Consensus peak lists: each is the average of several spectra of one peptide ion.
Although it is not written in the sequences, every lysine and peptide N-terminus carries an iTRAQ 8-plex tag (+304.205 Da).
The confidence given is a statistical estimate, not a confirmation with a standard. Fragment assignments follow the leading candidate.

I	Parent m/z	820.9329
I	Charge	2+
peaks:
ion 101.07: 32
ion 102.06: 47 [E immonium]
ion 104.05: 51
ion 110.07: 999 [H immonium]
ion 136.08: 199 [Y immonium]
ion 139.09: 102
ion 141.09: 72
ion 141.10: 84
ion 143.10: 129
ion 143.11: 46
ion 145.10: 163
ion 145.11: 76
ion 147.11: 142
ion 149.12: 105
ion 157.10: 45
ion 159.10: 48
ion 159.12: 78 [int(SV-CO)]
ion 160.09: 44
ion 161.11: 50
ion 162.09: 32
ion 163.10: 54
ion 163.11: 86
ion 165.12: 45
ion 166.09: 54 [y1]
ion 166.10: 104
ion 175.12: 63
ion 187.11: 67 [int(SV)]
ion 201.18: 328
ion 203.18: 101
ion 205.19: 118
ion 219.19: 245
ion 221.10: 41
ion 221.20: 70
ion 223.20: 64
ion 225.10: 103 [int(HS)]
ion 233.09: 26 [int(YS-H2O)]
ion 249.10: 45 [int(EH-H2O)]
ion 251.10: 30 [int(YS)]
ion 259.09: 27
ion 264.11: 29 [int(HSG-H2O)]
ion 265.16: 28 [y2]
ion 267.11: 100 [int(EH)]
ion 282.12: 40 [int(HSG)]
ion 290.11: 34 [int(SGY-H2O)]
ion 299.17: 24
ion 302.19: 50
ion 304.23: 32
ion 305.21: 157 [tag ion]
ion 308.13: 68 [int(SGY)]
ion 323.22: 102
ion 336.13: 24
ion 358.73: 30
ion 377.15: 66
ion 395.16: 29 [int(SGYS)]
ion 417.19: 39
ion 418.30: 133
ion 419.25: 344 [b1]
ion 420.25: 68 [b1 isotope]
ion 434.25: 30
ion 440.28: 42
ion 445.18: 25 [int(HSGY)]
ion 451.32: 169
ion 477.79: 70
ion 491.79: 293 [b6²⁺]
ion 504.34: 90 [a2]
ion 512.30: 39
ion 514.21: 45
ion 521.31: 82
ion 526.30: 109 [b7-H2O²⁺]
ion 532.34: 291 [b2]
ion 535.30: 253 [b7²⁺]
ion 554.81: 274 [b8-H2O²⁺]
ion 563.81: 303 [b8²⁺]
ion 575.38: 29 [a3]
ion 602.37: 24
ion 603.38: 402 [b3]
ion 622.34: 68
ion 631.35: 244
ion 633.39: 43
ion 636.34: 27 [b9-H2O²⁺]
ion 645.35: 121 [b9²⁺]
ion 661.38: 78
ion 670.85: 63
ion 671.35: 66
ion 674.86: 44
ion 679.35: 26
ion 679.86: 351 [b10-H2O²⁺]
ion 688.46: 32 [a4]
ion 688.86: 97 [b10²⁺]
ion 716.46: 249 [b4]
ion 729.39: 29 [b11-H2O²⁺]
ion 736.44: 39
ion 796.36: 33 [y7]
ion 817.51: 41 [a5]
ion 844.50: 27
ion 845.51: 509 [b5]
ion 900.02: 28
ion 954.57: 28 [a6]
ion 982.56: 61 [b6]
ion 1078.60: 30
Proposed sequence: NIAIEHSGYSVF
P(correct): 0.99
Mods: only the fixed ones; Elemental formula: C68[13C]7H113N18[15N]O22; Theoretical neutral mass: 1639.8513 Da; Share of listed intensity explained: 59%; Bonds covered: 11 of 11; Source protein: ATP synthase subunit beta (atpD, P0ABB4); Location: 166-177; Order not fixed by the main ion series: none

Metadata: Sample source (organism): Escherichia coli. Ions fragmented via HCD.